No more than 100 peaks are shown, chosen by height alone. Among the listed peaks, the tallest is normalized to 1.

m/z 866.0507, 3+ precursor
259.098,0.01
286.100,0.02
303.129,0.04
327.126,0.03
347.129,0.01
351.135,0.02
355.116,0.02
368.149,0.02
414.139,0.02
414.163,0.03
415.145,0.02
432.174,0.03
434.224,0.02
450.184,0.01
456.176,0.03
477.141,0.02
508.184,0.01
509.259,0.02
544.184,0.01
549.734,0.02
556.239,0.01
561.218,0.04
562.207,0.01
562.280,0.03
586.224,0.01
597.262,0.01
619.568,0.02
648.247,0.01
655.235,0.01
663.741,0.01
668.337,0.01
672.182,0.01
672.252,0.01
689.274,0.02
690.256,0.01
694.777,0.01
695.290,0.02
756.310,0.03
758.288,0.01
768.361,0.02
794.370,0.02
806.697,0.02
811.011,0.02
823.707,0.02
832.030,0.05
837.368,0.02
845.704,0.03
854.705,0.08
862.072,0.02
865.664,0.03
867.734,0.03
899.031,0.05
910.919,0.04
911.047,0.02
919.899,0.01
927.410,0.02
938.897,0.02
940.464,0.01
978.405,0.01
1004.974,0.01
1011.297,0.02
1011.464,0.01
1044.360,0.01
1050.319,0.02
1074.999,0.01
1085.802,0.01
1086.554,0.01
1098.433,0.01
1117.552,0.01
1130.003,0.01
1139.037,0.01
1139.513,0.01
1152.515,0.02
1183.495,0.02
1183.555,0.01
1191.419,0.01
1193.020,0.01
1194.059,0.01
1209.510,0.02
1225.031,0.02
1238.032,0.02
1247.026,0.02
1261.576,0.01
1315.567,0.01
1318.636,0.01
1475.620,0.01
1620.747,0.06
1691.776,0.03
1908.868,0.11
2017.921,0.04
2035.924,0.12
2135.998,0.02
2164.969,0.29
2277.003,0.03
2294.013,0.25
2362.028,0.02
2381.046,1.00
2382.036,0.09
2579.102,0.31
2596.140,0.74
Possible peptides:
1. SQSEEQSEASSEHLEQFTQSAEK (prob. 90%)
PTMs: none
Chemical formula: C105H162N30O47
Calculated monoisotopic mass: 2595.1209 Da
Precursor error: +3.6 ppm
Intensity explained: 64%
Species: Mus musculus
Measured neutral mass: 2595.130 Da
Order not fixed by the main ion series: S1-Q2, S10-T18, S20-K23
Peak assignments:
y21	2381.046
precursor	2596.140
y19	2164.969
y20	2294.013
y18	2035.924
y21 iso1	2382.036
y14	1620.747
b5	561.218
y16(2+)	910.919
b3	303.129
y18-H2O	2017.921
y15	1691.776
b4	432.174
b14-H2O(2+)	756.310
b4-H2O	414.163
y20-NH3	2277.003
y5	562.280
b6	689.274
b4-NH3	415.145
y4	434.224
b3-NH3	286.100
b7-H2O	758.288
b6-NH3	672.252
b5-NH3	544.184

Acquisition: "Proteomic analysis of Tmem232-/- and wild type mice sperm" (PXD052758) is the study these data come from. Sample species: Mus musculus. The sample: material: sperm from caudal epididymis; time: 8 weeks old; multiplexed genotypes: Tmem232 knockout and wild type. Peptides were generated by digestion with trypsin. MS used: timsTOF Pro. Where isotope peaks gave a fragment's charge, it was converted to its singly charged m/z.